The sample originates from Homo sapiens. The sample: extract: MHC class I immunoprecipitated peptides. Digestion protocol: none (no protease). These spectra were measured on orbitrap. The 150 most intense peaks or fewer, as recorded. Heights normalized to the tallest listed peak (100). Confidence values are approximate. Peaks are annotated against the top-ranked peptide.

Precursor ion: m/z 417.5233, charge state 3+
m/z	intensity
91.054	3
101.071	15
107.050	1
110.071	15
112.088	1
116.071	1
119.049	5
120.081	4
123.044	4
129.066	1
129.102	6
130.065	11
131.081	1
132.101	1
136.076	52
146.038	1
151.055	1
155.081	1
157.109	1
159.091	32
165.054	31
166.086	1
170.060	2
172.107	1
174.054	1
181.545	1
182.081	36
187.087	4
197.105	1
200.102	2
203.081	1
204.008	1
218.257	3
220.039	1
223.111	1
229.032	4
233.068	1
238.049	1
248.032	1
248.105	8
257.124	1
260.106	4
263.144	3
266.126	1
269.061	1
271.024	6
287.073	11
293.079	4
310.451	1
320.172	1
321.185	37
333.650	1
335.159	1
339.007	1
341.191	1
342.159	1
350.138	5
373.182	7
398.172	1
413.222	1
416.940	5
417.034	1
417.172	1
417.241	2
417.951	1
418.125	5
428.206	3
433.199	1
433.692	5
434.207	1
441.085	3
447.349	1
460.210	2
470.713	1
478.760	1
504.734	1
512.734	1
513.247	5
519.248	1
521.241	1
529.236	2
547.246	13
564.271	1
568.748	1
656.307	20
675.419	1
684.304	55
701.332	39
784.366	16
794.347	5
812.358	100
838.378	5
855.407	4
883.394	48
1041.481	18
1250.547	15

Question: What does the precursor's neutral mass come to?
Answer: 1249.548 Da. Working: subtract the proton mass 1.00728 from the m/z, then multiply by 3.

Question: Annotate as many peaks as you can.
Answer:
182.08: y1 +Y
373.18: b3 +RTD
460.21: b4 +S
547.25: b5 +S
684.30: b6 +H
812.36: b7 +Q
883.39: b8 +A
529.24: b5-18
333.65: b6-18^2+
794.35: b7-18
398.17: b7-17^2+
433.20: b8-18^2+
433.69: b8-17^2+
519.25: a5
656.31: a6
784.37: a7
855.41: a8
1250.55: prec
172.11: int. QA-28
200.10: int. QA
266.13: int. HQ
101.07: immonium Q
110.07: immonium H
112.09: immonium R-17
136.08: immonium Y
159.09: immonium W

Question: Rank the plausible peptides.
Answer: RTDSSHQAWY
Assignment confidence: confident
Alternatives: nothing close

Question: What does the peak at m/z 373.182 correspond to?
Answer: Ion b3 is the peak at m/z 373.182: the first 3 residues (RTD), charge 1+.